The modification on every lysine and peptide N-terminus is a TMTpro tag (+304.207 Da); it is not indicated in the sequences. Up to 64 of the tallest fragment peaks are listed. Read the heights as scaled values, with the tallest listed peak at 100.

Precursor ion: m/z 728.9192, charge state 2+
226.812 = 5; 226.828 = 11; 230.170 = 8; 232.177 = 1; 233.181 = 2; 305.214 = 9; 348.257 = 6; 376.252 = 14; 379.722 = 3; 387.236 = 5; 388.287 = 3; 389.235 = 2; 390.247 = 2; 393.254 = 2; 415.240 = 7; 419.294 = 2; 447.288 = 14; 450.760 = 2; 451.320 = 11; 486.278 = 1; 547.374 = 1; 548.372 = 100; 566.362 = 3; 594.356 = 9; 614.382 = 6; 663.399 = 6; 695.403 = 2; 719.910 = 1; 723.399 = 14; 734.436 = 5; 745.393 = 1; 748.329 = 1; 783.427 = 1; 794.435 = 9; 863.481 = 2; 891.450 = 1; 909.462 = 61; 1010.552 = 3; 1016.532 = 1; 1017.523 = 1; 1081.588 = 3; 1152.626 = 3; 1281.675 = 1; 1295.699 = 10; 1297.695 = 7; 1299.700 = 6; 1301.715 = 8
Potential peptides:
#1 AAFEADPK 0.99
Mods: only the fixed ones
Calculated mass: 1455.8219 Da
Matched intensity: 73%
Source protein: Uncharacterized protein (Bd0075, Q6MRK3)
Protein's organism: Bdellovibrio bacteriovorus
Precursor neutral mass: 1455.824 Da
Peak identities: 451.320 is y1, 548.372 is y2, 663.399 is y3, 734.436 is y4, 863.481 is y5, 1010.552 is y6, 1081.588 is y7, 376.252 is b1, 447.288 is b2, 594.356 is b3, 723.399 is b4, 794.435 is b5, 909.462 is b6, 891.450 is b6-H2O, 348.257 is a1, 419.294 is a2, 566.362 is a3, 695.403 is a4, 719.910 is parent-H2O++, 305.214 is whole tag

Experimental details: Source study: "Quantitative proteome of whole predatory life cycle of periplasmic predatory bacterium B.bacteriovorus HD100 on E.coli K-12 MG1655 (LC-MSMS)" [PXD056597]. Derived from Bdellovibrio bacteriovorus HD100. Conditions of this sample: strain: HD100 and K-12 MG1655; material: cell pellet; genotype: wild type; medium: Ca/HEPES buffer. Digestion enzyme: trypsin. Instrument: Orbitrap Fusion Lumos.